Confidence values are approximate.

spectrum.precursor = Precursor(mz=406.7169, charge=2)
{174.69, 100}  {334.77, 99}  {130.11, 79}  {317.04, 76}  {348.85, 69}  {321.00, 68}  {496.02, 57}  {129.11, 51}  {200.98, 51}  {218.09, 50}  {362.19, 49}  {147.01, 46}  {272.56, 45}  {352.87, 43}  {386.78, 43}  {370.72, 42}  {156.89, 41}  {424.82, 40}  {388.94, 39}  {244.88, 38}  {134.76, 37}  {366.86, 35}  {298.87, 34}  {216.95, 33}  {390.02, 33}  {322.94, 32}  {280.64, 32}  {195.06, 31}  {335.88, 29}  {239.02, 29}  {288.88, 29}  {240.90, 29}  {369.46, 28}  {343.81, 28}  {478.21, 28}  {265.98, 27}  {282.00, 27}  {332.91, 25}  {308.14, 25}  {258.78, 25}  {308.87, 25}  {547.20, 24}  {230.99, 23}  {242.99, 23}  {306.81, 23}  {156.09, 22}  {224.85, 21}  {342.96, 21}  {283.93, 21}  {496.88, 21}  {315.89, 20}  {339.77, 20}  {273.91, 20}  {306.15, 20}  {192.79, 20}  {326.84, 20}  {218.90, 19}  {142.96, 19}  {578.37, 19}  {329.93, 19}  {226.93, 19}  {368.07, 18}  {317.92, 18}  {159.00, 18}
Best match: AGHTEVAK (prob. 99%)
Modified residues: none
Precursor mass error: +0.5 ppm
Intensity explained: 16%
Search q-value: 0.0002
Neutral mass: 811.419 Da
Residues whose order the peaks leave open: A1-H3, T4-E5
Matched peaks: 129.11 b2 or y1-H2O; 147.01 y1; 218.09 y2; 265.98 b3; 317.04 y3; 496.02 b5; 496.88 b5 isotope; 547.20 y5

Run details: Sample organism: Homo sapiens. Recorded for this sample: run type: fraction series; material: subcutaneous adipose tissue; fraction: gel slice 1. enzyme=trypsin. Instrument for these spectra: Orbitrap Fusion Lumos. MS2 resolution: low (0.5 m/z tolerance).